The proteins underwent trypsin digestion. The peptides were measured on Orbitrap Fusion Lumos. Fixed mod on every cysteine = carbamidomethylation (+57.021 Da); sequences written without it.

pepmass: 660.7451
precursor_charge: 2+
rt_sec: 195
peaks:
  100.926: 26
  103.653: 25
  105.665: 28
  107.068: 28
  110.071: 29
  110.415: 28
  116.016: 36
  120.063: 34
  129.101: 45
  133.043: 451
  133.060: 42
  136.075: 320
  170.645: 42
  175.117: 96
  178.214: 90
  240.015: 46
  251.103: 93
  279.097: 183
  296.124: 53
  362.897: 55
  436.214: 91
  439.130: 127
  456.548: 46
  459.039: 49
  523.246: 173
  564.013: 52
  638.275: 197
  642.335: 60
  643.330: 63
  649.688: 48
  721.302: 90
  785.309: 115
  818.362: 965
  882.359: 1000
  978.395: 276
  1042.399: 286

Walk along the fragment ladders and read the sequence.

The precursor m/z of 660.7451 at charge 2+ translates to a neutral mass of 1319.476 Da.

Start at 19.018 (water plus a proton) and follow the y series from the C-terminus:
y1 175.117: +156.099 = R
y? 436.214: +261.097 = possibly C(+57.02) + T, or F + N, or M(+15.99) + N (order not shown)
y? 523.246: +87.032 = S
y? 638.275: +115.029 = D
y? 785.309: +147.034 = M(+15.99)
y? 882.359: +97.050 = P
y? 1042.399: +160.040 = C(+57.02)
Remainder from the last y ion to MH+: 278.08 = possibly D + Y, or M + M(+15.99) (order not shown)

The b ladder begins at 1.007 (a proton) and is read from the N-terminus:
b2 279.097: +278.090 = possibly D + Y, or F + M, or M + M(+15.99) (order not shown)
b3 439.130: +160.033 = C(+57.02)

The steps fix <278.090>CPM(+15.99)DS<261.097>R, where a mass stands for residues that they leave open.

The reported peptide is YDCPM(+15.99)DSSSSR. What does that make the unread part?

278.090: YD, 278.090 by calculation
261.097: SSS, 261.096 by calculation
Whole peptide: calculated 1319.476 Da, measured 1319.476.

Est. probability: 99%
Peak labels: 133.043: immonium C(cam), 136.075: immonium Y, 175.117: y1, 251.103: a2, 279.097: b2, 436.214: y4, 439.130: b3, 523.246: y5, 638.275: y6, 785.309: y7, 818.362: y8-CH4SO, 882.359: y8, 978.395: y9-CH4SO, 1042.399: y9